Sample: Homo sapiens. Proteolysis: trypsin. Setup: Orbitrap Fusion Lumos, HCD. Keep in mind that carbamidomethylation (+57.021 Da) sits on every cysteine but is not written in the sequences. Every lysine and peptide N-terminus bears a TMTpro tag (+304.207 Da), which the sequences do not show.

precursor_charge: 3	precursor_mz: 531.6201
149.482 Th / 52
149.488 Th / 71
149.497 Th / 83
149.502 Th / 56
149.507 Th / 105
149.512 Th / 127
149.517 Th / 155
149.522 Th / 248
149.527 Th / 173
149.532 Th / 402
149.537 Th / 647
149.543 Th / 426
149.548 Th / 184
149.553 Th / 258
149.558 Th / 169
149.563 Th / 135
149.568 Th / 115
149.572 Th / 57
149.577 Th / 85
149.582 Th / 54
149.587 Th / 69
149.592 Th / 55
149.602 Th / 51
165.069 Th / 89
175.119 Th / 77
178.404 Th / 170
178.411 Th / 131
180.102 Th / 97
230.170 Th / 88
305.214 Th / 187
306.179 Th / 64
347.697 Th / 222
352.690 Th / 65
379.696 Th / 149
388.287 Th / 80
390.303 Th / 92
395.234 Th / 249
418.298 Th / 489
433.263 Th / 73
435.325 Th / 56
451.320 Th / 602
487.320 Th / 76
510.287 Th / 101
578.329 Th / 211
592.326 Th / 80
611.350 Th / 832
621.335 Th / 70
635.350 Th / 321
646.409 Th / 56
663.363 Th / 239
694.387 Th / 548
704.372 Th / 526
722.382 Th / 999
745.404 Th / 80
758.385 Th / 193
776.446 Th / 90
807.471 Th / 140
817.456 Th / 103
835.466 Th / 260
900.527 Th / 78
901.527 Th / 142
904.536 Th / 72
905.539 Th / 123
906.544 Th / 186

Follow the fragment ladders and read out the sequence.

With m/z 531.6201 and charge 3+, the precursor has a neutral mass of 1591.838 Da.

Stepping through the y ions from the C-terminus, beginning from water plus a proton (19.018):
y1 451.320: +432.302 = K(+304.21)
y2 611.350: +160.030 = C(+57.02)
y3 758.385: +147.035 = M(+15.99)
Taking the last y ion from MH+ leaves 834.46 = a stretch that the mass alone does not identify

b ladder, starting at 1.007 for a proton, read from the N-terminus:
b1 418.298: +417.291 = L/I with the terminal +304.21
b2 578.329: +160.031 = C(+57.02)
b3 635.350: +57.021 = G
b4 722.382: +87.032 = S
b5 835.466: +113.084 = L/I
Step from the last b ion to MH+ less water: 739.37 = a stretch that the mass alone does not identify

Assigned peptide LCGSIM[Oxidation]CK, theoretical mass 1591.838 Da. Caveat: nothing in these steps tells L from I.

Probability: 0.99
Peak annotations: {"305.214": "cleaved tag", "306.179": "y2++", "347.697": "y3-CH4SO++", "379.696": "y3++", "390.303": "a1+", "418.298": "b1+", "451.320": "y1+", "510.287": "p-CH4SO+++", "578.329": "b2+", "611.350": "y2+", "635.350": "b3+", "694.387": "a4+", "704.372": "b4-H2O+", "722.382": "b4+", "758.385": "y3+", "807.471": "a5+", "817.456": "b5-H2O+", "835.466": "b5+"}